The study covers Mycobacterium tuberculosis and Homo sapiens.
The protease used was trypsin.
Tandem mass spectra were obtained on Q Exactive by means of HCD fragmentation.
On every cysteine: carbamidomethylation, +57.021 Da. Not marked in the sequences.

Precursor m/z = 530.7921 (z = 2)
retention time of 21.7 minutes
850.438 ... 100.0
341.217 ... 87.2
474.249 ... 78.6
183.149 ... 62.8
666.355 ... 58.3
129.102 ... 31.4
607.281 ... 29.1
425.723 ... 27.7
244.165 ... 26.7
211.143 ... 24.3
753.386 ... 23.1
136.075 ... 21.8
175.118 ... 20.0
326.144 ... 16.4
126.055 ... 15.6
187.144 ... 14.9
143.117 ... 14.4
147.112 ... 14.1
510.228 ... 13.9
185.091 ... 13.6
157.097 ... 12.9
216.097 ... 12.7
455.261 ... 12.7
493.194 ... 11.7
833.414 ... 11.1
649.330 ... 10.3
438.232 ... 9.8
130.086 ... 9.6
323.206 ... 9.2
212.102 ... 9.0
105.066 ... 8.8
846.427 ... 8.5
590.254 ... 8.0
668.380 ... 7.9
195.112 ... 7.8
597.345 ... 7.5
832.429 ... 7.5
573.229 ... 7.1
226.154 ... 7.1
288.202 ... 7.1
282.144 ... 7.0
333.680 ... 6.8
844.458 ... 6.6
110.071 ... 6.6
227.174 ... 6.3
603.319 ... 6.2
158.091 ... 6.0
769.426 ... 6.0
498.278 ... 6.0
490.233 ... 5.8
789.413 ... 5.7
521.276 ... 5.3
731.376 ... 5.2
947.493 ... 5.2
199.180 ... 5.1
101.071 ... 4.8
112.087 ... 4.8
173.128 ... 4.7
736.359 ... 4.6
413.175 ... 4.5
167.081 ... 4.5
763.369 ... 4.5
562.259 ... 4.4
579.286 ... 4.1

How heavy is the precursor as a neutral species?
1059.570 Da = 2 × (m/z − 1.00728).

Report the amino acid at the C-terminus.
The residue is lysine (K).

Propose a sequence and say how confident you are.
LPPSPNNPPK
Est. probability: 0.99

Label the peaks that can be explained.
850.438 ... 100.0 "y8"
341.217 ... 87.2 "y3"
474.249 ... 78.6 "y9++"
183.149 ... 62.8 "a2"
666.355 ... 58.3 "y6"
129.102 ... 31.4 "y1-H2O"
607.281 ... 29.1 "int(PPSPNN)"
425.723 ... 27.7 "y8++"
244.165 ... 26.7 "y2"
211.143 ... 24.3 "b2"
753.386 ... 23.1 "y7"
136.075 ... 21.8 "unassigned"
175.118 ... 20.0 "unassigned"
326.144 ... 16.4 "int(PNN)"
126.055 ... 15.6 "unassigned"
187.144 ... 14.9 "unassigned"
143.117 ... 14.4 "unassigned"
147.112 ... 14.1 "y1"
510.228 ... 13.9 "int(PSPNN)"
185.091 ... 13.6 "int(PS)"
157.097 ... 12.9 "int(PS-CO)"
216.097 ... 12.7 "unassigned"
455.261 ... 12.7 "y4"
493.194 ... 11.7 "unassigned"
833.414 ... 11.1 "y8-NH3"
649.330 ... 10.3 "y6-NH3"
438.232 ... 9.8 "y4-NH3"
130.086 ... 9.6 "y1-NH3"
323.206 ... 9.2 "y3-H2O"
212.102 ... 9.0 "int(PN)"
105.066 ... 8.8 "unassigned"
846.427 ... 8.5 "unassigned"
590.254 ... 8.0 "unassigned"
668.380 ... 7.9 "unassigned"
195.112 ... 7.8 "int(PP)"
597.345 ... 7.5 "unassigned"
832.429 ... 7.5 "y8-H2O"
573.229 ... 7.1 "unassigned"
226.154 ... 7.1 "y2-H2O"
288.202 ... 7.1 "unassigned"
282.144 ... 7.0 "int(PPS)"
333.680 ... 6.8 "y6++"
844.458 ... 6.6 "unassigned"
110.071 ... 6.6 "unassigned"
227.174 ... 6.3 "unassigned"
603.319 ... 6.2 "unassigned"
158.091 ... 6.0 "unassigned"
769.426 ... 6.0 "unassigned"
498.278 ... 6.0 "unassigned"
490.233 ... 5.8 "unassigned"
789.413 ... 5.7 "unassigned"
521.276 ... 5.3 "unassigned"
731.376 ... 5.2 "unassigned"
947.493 ... 5.2 "y9"
199.180 ... 5.1 "unassigned"
101.071 ... 4.8 "unassigned"
112.087 ... 4.8 "unassigned"
173.128 ... 4.7 "unassigned"
736.359 ... 4.6 "y7-NH3"
413.175 ... 4.5 "int(SPNN)"
167.081 ... 4.5 "int(PS-H2O)"
763.369 ... 4.5 "unassigned"
562.259 ... 4.4 "unassigned"
579.286 ... 4.1 "unassigned"

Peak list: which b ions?
b2.

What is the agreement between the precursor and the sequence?
Error -1.6 ppm vs. calculated m/z 530.7929.